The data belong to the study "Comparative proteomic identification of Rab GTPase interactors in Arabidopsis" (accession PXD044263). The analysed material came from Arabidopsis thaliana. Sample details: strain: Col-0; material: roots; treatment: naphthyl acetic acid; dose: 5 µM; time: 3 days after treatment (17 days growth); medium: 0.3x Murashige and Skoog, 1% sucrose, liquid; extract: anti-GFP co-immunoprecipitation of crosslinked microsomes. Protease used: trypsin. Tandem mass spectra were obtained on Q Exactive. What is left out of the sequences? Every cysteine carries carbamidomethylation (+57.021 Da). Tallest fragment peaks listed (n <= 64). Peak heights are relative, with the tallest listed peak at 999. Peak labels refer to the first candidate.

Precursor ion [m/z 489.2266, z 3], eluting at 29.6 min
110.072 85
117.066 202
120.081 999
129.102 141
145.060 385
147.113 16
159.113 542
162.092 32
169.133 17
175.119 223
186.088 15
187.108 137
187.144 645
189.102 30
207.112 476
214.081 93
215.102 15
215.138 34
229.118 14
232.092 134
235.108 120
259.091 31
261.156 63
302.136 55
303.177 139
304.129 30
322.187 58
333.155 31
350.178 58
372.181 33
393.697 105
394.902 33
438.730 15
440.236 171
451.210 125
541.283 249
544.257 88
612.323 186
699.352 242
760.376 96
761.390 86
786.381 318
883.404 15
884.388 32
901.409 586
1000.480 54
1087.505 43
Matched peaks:
175.119 → y1+
303.177 → y2+
440.236 → y3+
541.283 → y4+
612.323 → y5+
699.352 → y6+
350.178 → y6++
786.381 → y7+
393.697 → y7++
901.409 → y8+
451.210 → y8++
1000.480 → y9+
1087.505 → y10+
544.257 → y10++
145.060 → b2+
232.092 → b3+
883.404 → y8-H2O+
884.388 → y8-NH3+
214.081 → b3-H2O+
117.066 → a2+
159.113 → internal SV-CO
187.108 → internal SV
207.112 → internal SF-CO
215.102 → internal VD
235.108 → internal SF
302.136 → internal SVD
110.072 → Imm-H
120.081 → Imm-F
Interpretation: SGSFSVDSSATHQR
Est. probability: 99%
Modifications: none
Theoretical neutral mass: 1464.6593 Da
Matched intensity: 81%
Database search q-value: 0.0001
Protein: Phospholipid-transporting ATPase 3 (ALA3, Q9XIE6)
Residues: 4-17
Precursor neutral mass: 1464.658 Da
Order not shown by the fragments: S1-G2